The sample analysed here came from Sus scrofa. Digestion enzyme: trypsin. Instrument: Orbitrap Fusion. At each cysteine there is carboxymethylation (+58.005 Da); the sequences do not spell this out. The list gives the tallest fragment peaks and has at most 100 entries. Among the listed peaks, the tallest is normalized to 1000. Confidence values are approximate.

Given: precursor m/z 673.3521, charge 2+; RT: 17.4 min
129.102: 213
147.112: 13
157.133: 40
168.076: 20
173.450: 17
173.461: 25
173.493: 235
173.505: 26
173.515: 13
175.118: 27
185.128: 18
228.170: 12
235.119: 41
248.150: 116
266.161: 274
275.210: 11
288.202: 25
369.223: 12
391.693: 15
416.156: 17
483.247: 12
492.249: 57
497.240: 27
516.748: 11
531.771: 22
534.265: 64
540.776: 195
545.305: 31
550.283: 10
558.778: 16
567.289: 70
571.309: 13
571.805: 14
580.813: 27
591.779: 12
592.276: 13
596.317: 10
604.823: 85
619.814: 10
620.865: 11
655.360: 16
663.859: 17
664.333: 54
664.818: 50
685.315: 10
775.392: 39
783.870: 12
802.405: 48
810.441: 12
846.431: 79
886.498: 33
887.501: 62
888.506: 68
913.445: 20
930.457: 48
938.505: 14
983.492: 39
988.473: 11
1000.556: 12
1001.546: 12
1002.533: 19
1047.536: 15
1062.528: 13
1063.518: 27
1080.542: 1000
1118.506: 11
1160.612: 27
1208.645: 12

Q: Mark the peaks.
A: y1 +R = 175.118; y2 +L = 288.202; y4 +EQ = 545.305; y6 +TE = 775.392; y7 +A = 846.431; y8 +H = 983.492; y8²⁺ = 492.249; y9 +P = 1080.542; y9²⁺ = 540.776; y10 +K = 1208.645; y10²⁺ = 604.823; b2 +HK = 266.161; b5 +PHA = 571.309; y9-H2O = 1062.528; y9-NH3 = 1063.518; y9-H2O²⁺ = 531.771; b2-H2O = 248.150; b4-NH3 = 483.247; int. PH = 235.119

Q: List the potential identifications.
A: HKPHATEEQLR
P(correct): 99%

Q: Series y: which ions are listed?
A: y1, y2, y4, y6, y7, y8, y9 and y10.